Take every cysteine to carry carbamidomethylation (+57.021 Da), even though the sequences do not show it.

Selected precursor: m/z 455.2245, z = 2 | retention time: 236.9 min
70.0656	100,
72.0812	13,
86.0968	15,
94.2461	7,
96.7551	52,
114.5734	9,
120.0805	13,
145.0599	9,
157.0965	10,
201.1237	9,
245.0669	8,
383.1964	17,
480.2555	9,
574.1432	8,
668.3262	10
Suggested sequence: SGPSTTFGR (prob. 90%)
Modifications: none
Error: -0.8 ppm
Explained intensity: 55%
Source protein: NADH-ubiquinone oxidoreductase chain 6 (nad6, Q1AGX1)
Position in protein: 125-133
Observed mass: 908.434 Da
Stretches of unproven order: S1-G2, S4-T5, T6-R9
Fragment assignments: 70.0656 -> imm P; 120.0805 -> imm F; 145.0599 -> b2; 383.1964 -> y7++; 480.2555 -> y4; 668.3262 -> y6

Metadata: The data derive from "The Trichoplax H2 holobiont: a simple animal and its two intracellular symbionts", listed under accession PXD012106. The biological material was derived from Trichoplax sp. H2. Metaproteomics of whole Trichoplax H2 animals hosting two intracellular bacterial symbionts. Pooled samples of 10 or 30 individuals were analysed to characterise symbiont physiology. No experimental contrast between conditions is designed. Sample details: material: whole animals. Digested with trypsin. The measurements used Q Exactive as the mass spectrometer and HCD for fragmentation.